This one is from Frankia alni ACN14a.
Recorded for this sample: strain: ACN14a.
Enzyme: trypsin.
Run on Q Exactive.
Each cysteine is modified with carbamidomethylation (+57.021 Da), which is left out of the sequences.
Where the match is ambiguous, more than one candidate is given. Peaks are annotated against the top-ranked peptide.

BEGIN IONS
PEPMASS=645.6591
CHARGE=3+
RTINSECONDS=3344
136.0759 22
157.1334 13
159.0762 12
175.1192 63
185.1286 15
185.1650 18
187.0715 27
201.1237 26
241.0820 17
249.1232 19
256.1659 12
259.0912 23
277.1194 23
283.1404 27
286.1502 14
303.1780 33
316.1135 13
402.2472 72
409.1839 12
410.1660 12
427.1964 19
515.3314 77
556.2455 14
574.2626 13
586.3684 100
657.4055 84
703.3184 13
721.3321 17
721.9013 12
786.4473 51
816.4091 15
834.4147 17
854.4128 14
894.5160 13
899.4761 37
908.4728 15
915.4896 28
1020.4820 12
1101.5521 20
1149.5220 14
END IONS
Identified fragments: 175.1192 y1, 303.1780 y2, 402.2472 y3, 515.3314 y4, 586.3684 y5, 657.4055 y6, 786.4473 y7, 915.4896 y8, 1101.5521 y10, 427.1964 b5, 574.2626 b6, 721.3321 b7, 834.4147 b8, 1020.4820 b10, 1149.5220 b11, 286.1502 y2-17, 409.1839 b5-18, 410.1660 b5-17, 703.3184 b7-18, 816.4091 b8-18, 157.1334 int. AL-28, 159.0762 int. GE-28, 185.1286 int. AL, 187.0715 int. GE, 241.0820 int. EE-18, 256.1659 int. AAL, 259.0912 int. EE, 283.1404 int. PGQ, 316.1135 int. GEE
Putative IDs:
- SGPGQFFLGEEEAALVQR (0.99)
Monoisotopic mass: 1933.9534 Da
Mass error: +1.1 ppm
Backbone bonds with an ion: 12 of 17
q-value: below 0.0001
Residues whose order the peaks leave open: S1-Q5, G9-E10